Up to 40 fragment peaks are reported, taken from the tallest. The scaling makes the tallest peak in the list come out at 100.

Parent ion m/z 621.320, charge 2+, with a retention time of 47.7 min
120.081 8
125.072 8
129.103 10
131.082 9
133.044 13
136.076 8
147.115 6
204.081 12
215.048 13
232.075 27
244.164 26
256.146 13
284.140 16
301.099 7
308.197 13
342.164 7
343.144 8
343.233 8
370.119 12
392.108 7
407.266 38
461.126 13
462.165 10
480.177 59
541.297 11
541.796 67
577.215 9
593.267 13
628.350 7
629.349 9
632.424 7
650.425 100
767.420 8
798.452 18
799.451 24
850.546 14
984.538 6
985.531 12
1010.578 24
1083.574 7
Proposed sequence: AC(cam)C(cam)SIPPIVPK
Conf.: 0.99
Calculated mass: 1240.6308 Da | Taxon: Aspergillus oryzae
Annotation: y1+ at 147.115 | y2+ at 244.164 | y3+ at 343.233 | y6+ at 650.425 | y8+ at 850.546 | y9+ at 1010.578 | b2+ at 232.075 | b3+ at 392.108 | y1-H2O+ at 129.103 | b4-H2O+ at 461.126 | a2+ at 204.081 | int IPP at 308.197 | int PPIV at 407.266 | Imm-C(cam) at 133.044

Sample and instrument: The study covers Lathyrus oleraceus and Aspergillus oryzae RIB40. The study asks how spore inoculum size affects solid-state fermentation of whole yellow pea by Aspergillus oryzae, grown for 7 days. Aqueous extracts of colonized peas from different inoculum sizes were compared by secretome proteomics, alongside enzyme assays, colonization, biomass loss and sporulation. The sample: material: aqueous extract of colonized pea; time: 7 days; medium: whole yellow pea (solid-state fermentation). Proteins were digested with trypsin. Spectra from Orbitrap Exploris 480.